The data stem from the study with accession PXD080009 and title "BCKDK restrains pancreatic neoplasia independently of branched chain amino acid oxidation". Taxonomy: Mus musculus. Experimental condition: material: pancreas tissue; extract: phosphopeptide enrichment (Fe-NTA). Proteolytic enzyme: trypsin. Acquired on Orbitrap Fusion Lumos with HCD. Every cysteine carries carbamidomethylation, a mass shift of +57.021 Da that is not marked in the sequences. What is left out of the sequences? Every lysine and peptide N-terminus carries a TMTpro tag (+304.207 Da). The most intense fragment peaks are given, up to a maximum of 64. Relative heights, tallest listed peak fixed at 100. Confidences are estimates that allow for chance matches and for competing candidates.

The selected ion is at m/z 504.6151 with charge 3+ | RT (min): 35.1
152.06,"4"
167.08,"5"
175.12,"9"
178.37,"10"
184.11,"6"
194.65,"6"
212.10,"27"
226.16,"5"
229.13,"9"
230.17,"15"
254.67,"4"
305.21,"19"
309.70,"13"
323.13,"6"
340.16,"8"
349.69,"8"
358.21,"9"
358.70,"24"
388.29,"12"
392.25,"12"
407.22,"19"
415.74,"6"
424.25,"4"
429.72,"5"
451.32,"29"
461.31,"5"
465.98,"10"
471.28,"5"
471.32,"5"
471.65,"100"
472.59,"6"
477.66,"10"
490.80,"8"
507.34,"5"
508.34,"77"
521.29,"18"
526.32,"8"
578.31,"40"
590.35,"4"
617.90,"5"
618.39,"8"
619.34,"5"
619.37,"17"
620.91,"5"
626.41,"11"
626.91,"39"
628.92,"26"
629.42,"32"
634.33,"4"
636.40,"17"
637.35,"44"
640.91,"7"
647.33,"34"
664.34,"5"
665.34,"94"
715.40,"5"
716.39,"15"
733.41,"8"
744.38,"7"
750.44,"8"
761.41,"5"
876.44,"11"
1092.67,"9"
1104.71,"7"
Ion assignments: [(451.32, "y1 +K"), (226.16, "y1(2+)"), (508.34, "y2 +G"), (254.67, "y2(2+)"), (636.40, "y3 +Q"), (750.44, "y4 +N"), (424.25, "y5(2+) +P"), (392.25, "b1 +S"), (521.29, "b2 +E"), (578.31, "b3 +G"), (665.34, "b4 +S"), (876.44, "b6 +PN"), (619.37, "y3-17"), (733.41, "y4-17"), (415.74, "y5-17(2+)"), (647.33, "b4-18"), (744.38, "b5-18"), (637.35, "a4"), (340.16, "int(PNQ)"), (305.21, "cleaved tag")]
Peptide: SEGSPNQGK
Estimated probability: 99%
Also possible: none close
Calculated monoisotopic mass: 1510.8237 Da | Precursor mass error: -0.1 ppm | Bonds covered: 8 of 8 | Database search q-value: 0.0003 | Protein: Ribosome-binding protein 1 (Rrbp1, Q99PL5) | Taxon: Mus musculus | Stretches of unproven order: none